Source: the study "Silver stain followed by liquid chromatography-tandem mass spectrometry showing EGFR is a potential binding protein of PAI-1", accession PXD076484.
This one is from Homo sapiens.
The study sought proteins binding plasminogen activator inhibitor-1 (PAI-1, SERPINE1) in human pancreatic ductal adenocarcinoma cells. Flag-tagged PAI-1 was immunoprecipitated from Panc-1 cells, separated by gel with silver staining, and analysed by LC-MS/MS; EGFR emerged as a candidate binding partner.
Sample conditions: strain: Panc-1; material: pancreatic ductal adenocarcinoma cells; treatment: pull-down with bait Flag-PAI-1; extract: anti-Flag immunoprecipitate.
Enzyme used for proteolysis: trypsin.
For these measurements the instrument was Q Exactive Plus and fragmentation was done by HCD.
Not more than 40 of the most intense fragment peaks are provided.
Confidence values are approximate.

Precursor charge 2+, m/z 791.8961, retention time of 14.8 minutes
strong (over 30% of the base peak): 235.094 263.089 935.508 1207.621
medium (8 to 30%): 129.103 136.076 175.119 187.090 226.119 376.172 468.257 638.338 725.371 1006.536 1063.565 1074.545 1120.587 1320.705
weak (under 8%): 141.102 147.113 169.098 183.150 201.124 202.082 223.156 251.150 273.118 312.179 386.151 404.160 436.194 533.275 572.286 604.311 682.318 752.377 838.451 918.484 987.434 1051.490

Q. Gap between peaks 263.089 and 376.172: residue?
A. A residue mass of 113.084, that of leucine or isoleucine (L/I), matches the observed gap of 113.083.

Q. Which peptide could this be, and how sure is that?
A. MMLSGGAPLSPQTHR
Posterior probability: 99%

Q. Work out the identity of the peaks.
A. 175.119 y1; 312.179 y2; 638.338 y5; 725.371 y6; 838.451 y7; 935.508 y8; 468.257 y8++; 1006.536 y9; 1063.565 y10; 1120.587 y11; 1207.621 y12; 604.311 y12++; 1320.705 y13; 263.089 b2; 376.172 b3; 918.484 y8-NH3; 235.094 a2; 141.102 int. AP-CO; 169.098 int. AP; 201.124 int. LS; 202.082 int. SGG; 226.119 int. PQ; 273.118 int. SGGA